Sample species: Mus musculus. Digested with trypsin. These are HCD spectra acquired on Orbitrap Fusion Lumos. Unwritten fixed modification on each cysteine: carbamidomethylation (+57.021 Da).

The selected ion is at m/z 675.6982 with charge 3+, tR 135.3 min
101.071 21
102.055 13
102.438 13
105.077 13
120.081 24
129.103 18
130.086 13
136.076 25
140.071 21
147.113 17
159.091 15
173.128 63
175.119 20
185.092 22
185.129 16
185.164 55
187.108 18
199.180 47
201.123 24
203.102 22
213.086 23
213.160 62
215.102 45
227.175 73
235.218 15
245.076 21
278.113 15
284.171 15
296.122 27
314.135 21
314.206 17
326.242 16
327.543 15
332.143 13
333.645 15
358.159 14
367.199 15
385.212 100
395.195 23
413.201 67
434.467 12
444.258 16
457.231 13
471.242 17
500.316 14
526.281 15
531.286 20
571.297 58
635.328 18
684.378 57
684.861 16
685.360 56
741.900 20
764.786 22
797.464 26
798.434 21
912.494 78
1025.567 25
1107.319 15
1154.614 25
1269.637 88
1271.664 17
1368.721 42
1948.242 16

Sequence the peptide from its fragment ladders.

In neutral form, the 3+ precursor at m/z 675.6982 has a mass of 2024.073 Da.

Stepping through the y ions from the C-terminus, beginning from water plus a proton (19.018):
y1 147.113: +128.095 = K
y2 284.171: +137.058 = H
y3 385.212: +101.041 = T
y4 571.297: +186.085 = W
y5 684.378: +113.081 = L/I
y6 797.464: +113.086 = L/I
y7 912.494: +115.030 = D
y8 1025.567: +113.073 = L/I
y9 1154.614: +129.047 = E
y10 1269.637: +115.023 = D
y11 1368.721: +99.084 = V
The whole peptide (MH+) lies 656.36 above the last y ion, matching an unassigned stretch

Putting the steps together: (656.36 Da)VDELDLLWTHK. This is not a full sequence. Leu and Ile weigh the same, so both are written L.

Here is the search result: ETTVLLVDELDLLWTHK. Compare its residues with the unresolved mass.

ETTVLL accounts for the 656.36 gap (calc. 656.374).
Its calculated mass is 2024.083 Da, and the precursor gives 2024.073.

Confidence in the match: near certain
Marked peaks:
m/z 102.055: a1+
m/z 129.103: y1-H2O+
m/z 130.086: y1-NH3+
m/z 147.113: y1+
m/z 159.091: Imm-W
m/z 173.128: TV-CO internal
m/z 185.164: VL-CO internal
m/z 187.108: VD-CO internal
m/z 199.180: LL-CO internal
m/z 201.123: TV internal
m/z 203.102: a2+
m/z 213.086: b2-H2O+
m/z 213.160: VL internal
m/z 215.102: VD internal
m/z 227.175: LL internal
m/z 245.076: DE internal
m/z 284.171: y2+
m/z 314.135: b3-H2O+
m/z 314.206: TVL internal
m/z 326.242: VLL internal
m/z 332.143: b3+
m/z 358.159: DEL internal
m/z 385.212: y3+
m/z 413.201: b4-H2O+
m/z 471.242: ELDL internal
m/z 526.281: b5-H2O+
m/z 571.297: y4+
m/z 635.328: y10++
m/z 684.378: y5+
m/z 684.861: y11++
m/z 797.464: y6+
m/z 912.494: y7+
m/z 1025.567: y8+
m/z 1154.614: y9+
m/z 1269.637: y10+
m/z 1368.721: y11+